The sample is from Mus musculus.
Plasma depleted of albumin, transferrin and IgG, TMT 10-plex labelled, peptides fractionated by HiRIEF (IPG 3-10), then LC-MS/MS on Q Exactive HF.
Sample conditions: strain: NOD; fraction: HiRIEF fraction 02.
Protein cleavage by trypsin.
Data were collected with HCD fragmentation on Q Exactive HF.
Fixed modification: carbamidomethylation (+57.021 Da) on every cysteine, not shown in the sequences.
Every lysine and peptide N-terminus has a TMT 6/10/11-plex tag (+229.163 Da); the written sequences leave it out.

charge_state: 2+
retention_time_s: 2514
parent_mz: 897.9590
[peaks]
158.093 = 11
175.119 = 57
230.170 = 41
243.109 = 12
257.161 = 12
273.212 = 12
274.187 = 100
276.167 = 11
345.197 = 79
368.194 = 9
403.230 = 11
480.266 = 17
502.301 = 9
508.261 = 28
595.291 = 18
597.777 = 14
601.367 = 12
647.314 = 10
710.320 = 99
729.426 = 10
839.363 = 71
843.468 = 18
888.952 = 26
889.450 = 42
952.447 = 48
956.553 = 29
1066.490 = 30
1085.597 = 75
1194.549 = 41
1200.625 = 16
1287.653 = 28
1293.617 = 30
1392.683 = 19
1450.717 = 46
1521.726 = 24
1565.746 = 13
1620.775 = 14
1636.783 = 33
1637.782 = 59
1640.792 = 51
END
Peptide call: DYSDEINQVVEVR, 99%
Calculated monoisotopic mass: 1793.8998 Da
Precursor error: +2.0 ppm
Cleavages seen: 12 of 12
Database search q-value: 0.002
Observed mass: 1793.903 Da
Termini: one end was not made by the enzyme
Residues the ladder does not order: none
Peaks accounted for: 175.119 (y1 +R); 274.187 (y2 +V); 403.230 (y3 +E); 502.301 (y4 +V); 601.367 (y5 +V); 729.426 (y6 +Q); 843.468 (y7 +N); 956.553 (y8 +I); 1085.597 (y9 +E); 1200.625 (y10 +D); 1287.653 (y11 +S); 1450.717 (y12 +Y); 345.197 (b1 +D); 508.261 (b2 +Y); 595.291 (b3 +S); 710.320 (b4 +D); 839.363 (b5 +E); 952.447 (b6 +I); 1066.490 (b7 +N); 1194.549 (b8 +Q); 1293.617 (b9 +V); 1392.683 (b10 +V); 1521.726 (b11 +E); 158.093 (y1-17); 257.161 (y2-17); 480.266 (a2); 888.952 (precursor-18^2); 889.450 (precursor-17^2); 243.109 (int NQ); 230.170 (tag ion)